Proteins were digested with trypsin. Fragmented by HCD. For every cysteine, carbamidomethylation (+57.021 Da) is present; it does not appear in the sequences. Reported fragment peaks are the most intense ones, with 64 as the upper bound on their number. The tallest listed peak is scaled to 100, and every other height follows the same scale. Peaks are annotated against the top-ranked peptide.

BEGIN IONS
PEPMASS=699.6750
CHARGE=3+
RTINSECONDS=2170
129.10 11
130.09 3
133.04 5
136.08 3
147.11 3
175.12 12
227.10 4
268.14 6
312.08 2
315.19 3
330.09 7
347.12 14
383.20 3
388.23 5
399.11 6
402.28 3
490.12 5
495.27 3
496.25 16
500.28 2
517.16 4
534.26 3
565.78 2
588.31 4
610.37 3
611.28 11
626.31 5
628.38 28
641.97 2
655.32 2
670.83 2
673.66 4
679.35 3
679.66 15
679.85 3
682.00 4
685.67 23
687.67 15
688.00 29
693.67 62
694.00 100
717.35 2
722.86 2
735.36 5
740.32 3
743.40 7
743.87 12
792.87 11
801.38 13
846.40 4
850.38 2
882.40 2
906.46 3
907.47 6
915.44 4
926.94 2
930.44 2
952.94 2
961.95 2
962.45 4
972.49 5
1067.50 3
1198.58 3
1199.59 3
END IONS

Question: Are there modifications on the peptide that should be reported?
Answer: Yep: cyclisation to pyroglutamate on the N-terminus.

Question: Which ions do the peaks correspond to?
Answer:
175.12  y1
388.23  y4
588.31  y6
717.35  y7
846.40  y8
565.78  y10++
679.35  y12++
743.87  y13++
801.38  y14++
915.44  y16++
268.14  b2
496.25  b4
611.28  b5
740.32  b6
626.31  b10++
961.95  b17++
670.83  y12-NH3++
735.36  y13-NH3++
792.87  y14-NH3++
850.38  y15-NH3++
882.40  b15-NH3++
952.94  b17-H2O++
693.67  parent-H2O+++
694.00  parent-NH3+++
679.85  y12++ isotope
962.45  b17++ isotope

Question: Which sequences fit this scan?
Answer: [Gln->pyro-Glu]-QRLDDEARQREEAEAAAR
Est. probability: 99%
Close rivals: -

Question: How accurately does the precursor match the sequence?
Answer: Since the calculated m/z is 699.6738, the error works out to +1.7 ppm.

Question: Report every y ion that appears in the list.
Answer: y1, y4, y6, y7, y8, y10, y12, y13, y14 and y16.

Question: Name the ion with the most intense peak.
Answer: The peak at m/z 694.00 is the ion parent-NH3+++, which here means the whole peptide after loss of ammonia.